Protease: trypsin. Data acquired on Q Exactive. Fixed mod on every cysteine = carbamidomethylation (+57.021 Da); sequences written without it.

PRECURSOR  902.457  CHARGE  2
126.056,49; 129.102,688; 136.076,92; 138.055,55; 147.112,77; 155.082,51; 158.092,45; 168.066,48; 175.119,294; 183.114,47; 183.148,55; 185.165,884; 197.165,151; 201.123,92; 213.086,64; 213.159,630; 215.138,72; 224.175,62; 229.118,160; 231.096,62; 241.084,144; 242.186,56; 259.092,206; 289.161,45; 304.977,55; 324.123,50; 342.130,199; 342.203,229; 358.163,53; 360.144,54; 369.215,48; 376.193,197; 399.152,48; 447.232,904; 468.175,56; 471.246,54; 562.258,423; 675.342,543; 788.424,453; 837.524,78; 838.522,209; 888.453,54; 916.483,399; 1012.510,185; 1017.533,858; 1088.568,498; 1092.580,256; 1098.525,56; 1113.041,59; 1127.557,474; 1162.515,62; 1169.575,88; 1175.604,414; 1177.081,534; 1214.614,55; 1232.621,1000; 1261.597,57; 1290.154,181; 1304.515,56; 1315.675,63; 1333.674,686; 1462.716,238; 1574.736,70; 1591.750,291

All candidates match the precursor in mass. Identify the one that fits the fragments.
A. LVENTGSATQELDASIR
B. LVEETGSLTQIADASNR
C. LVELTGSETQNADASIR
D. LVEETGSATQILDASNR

D - LVEETGSATQILDASNR. Matched b and y fragment ions: 5 for A, 14 for B, 5 for C and 18 for D.

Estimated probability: 99%
Peak assignments: [(1232.62, "y12"), (447.23, "y4"), (185.17, "a2"), (1017.53, "y9"), (1333.67, "y13"), (213.16, "b2"), (675.34, "y6"), (1088.57, "y10"), (788.42, "y7"), (562.26, "y5"), (1175.60, "y11"), (916.48, "y8"), (175.12, "y1"), (1591.75, "y15"), (1462.72, "y14"), (342.20, "b3"), (259.09, "internal EE"), (376.19, "y3"), (229.12, "internal VE"), (241.08, "internal EE-18"), (201.12, "internal VE-28"), (1574.74, "y15-17"), (213.09, "internal ET-18"), (1315.68, "y13-18"), (231.10, "internal ET"), (1214.61, "y12-18"), (471.25, "b4"), (358.16, "internal VEE"), (158.09, "y1-17"), (289.16, "y2")]